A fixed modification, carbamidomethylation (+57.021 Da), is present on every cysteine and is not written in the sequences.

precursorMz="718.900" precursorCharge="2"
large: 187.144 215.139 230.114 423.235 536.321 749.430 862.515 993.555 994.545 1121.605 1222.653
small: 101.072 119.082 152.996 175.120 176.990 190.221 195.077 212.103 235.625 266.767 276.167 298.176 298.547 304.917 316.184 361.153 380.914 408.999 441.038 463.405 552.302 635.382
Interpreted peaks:
175.120,y1 +R
276.167,y2 +T
423.235,y3 +F
536.321,y4 +I
635.382,y5 +V
749.430,y6 +N
862.515,y7 +L
993.555,y8 +M
1121.605,y9 +Q
1222.653,y10 +T
215.139,b2 +TL
316.184,b3 +T
552.302,y9-H2O++
298.176,b3-H2O
187.144,a2
212.103,internal-TQ-H2O
230.114,internal-TQ
361.153,internal-TQM
101.072,Imm-Q
Peptide: TLTQMLNVIFTR
Confidence: near certain, 99%
Elemental formula: C64H109N17O18S
Monoisotopic mass: 1435.7857 Da
From protein: Brefeldin A-inhibited guanine nucleotide-exchange protein 2 (ARFGEF2, Q9Y6D5)
Protein's organism: Homo sapiens
Neutral mass: 1435.785 Da

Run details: Sample organism: Homo sapiens. Conditions of this sample: run type: fraction series; strain: Hep3B; material: cells; health: hepatocellular carcinoma; method: Q Exactive, data-dependent LC-MS/MS; fraction: fraction 24. Fragmented by HCD.